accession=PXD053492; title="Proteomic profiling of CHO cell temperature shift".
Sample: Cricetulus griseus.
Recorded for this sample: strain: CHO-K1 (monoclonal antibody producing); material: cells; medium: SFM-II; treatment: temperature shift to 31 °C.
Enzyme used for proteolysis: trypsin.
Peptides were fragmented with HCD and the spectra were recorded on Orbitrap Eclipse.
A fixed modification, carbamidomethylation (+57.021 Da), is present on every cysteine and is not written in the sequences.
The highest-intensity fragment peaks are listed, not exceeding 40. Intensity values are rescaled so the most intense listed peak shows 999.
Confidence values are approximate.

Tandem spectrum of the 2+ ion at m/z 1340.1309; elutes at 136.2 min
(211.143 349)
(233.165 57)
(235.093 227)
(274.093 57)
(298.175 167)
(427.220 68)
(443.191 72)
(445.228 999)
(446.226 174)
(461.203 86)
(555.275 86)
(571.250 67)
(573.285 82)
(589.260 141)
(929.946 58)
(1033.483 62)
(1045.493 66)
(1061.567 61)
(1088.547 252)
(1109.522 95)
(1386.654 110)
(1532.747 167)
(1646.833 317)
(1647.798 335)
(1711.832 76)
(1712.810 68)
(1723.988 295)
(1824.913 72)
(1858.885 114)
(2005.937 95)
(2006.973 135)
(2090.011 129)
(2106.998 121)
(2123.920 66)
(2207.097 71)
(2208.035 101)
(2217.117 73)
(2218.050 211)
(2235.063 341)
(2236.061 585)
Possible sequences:
- FLGPEIFFHPEFANPDFTQPISE | 0.90
Error: -8.2 ppm
Intensity explained: 68%
Precursor neutral mass: 2678.247 Da
Cleavage: one end was not made by the enzyme
Stretches of unproven order: F1-H9, P10-A13, P15-D16, P20-I21, S22-E23
Matched peaks: [(211.143, "internal PI"), (233.165, "a2+"), (235.093, "y2+"), (298.175, "internal PIS"), (427.220, "y4-H2O+"), (445.228, "y4+"), (461.203, "internal PDFT"), (555.275, "y5-H2O+"), (573.285, "y5+"), (589.260, "internal PDFTQ"), (929.946, "b16++"), (1033.483, "y9+"), (1045.493, "b18-NH3++"), (1088.547, "b9+"), (1109.522, "b19-NH3++"), (1532.747, "b13+"), (1858.885, "b16+"), (2005.937, "b17+"), (2090.011, "b18-NH3+"), (2106.998, "b18+"), (2218.050, "b19-NH3+"), (2235.063, "b19+"), (2236.061, "b19+ M+1")]